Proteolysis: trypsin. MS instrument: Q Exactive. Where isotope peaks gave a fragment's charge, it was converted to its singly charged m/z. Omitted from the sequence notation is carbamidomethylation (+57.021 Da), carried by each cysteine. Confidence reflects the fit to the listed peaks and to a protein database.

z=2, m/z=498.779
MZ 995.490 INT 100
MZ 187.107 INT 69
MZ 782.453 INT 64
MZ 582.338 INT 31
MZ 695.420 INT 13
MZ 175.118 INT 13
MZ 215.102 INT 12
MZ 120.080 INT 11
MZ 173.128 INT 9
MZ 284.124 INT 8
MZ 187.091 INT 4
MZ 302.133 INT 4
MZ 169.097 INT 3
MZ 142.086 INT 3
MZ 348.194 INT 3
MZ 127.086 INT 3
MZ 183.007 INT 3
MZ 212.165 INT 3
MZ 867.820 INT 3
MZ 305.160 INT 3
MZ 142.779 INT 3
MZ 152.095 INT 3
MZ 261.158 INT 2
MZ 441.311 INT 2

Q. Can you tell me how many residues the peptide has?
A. Peptide length = 8 residues.

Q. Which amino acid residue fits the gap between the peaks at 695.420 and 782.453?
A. Subtraction gives 87.033, which matches the residue mass of serine (S) (87.032).

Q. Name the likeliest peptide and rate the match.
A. DVSLFLFR - secure

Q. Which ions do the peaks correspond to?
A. Imm-F 120.080, y1+ 175.118, a2+ 187.107, b2+ 215.102, internal LF 261.158, b3-H2O+ 284.124, b3+ 302.133, y2-NH3+ 305.160, y4+ 582.338, y5+ 695.420, y6+ 782.453

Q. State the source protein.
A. Cell cycle checkpoint protein RAD17 (RAD17, O75943), residues 391 to 398.

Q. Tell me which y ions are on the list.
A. y1, y4, y5 and y6.